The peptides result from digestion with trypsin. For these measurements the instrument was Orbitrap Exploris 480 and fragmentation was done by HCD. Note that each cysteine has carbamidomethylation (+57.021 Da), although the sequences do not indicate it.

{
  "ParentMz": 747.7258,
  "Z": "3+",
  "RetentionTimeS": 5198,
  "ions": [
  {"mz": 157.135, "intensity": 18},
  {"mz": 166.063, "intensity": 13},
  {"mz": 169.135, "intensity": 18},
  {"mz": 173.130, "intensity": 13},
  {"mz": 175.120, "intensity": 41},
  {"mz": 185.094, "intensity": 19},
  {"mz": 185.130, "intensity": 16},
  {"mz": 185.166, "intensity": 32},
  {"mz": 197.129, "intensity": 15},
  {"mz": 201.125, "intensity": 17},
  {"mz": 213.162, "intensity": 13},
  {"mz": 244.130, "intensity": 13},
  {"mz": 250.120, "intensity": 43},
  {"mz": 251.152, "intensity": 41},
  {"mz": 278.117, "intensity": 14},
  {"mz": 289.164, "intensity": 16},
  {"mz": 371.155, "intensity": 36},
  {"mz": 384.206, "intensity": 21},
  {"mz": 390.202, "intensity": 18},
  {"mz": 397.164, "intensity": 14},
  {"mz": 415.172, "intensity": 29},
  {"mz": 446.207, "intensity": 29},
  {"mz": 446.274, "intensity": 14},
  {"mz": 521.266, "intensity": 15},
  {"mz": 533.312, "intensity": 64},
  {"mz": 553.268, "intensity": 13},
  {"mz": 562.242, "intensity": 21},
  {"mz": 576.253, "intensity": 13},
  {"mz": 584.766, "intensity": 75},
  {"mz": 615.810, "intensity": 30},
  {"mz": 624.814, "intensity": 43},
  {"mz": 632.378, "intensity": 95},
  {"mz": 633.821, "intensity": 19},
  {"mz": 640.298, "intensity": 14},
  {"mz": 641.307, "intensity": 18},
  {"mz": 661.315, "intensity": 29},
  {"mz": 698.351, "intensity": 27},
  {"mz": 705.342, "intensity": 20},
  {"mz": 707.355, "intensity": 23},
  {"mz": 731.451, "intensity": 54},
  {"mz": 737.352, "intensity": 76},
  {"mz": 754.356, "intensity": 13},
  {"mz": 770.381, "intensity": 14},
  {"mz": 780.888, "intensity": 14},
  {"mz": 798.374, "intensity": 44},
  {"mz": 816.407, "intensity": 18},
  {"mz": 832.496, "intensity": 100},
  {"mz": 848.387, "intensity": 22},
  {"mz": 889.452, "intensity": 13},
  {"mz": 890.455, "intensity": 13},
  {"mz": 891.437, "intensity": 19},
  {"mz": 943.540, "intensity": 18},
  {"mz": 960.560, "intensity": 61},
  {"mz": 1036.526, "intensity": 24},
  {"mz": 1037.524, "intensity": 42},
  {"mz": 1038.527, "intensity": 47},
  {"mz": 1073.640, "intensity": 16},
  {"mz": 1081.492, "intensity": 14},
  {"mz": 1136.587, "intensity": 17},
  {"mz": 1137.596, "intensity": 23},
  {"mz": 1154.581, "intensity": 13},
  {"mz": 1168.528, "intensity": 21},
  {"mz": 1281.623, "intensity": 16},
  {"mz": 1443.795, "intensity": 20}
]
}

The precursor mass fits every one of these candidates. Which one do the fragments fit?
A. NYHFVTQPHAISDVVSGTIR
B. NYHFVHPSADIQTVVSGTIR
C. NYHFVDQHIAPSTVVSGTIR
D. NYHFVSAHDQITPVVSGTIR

B: NYHFVHPSADIQTVVSGTIR. Matched b and y ion counts: 10 for A, 19 for B, 11 for C and 9 for D.

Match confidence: secure, 99%
Annotated peaks: 173.130 [int TV-CO]; 175.120 [y1]; 185.094 [int PS]; 201.125 [int TV]; 244.130 [int VSG]; 250.120 [a2]; 278.117 [b2]; 384.206 [int HFV]; 397.164 [b3-H2O]; 415.172 [b3]; 446.274 [y4]; 521.266 [int HFVH]; 533.312 [y5]; 562.242 [b4]; 576.253 [b10-NH3++]; 584.766 [b10++]; 632.378 [y6]; 641.307 [b11++]; 661.315 [b5]; 705.342 [b12++]; 731.451 [y7]; 770.381 [a6]; 798.374 [b6]; 832.496 [y8]; 889.452 [b16-H2O++]; 943.540 [y9-NH3]; 960.560 [y9]; 1073.640 [y10]; 1168.528 [b10]; 1281.623 [b11]; 1443.795 [y14]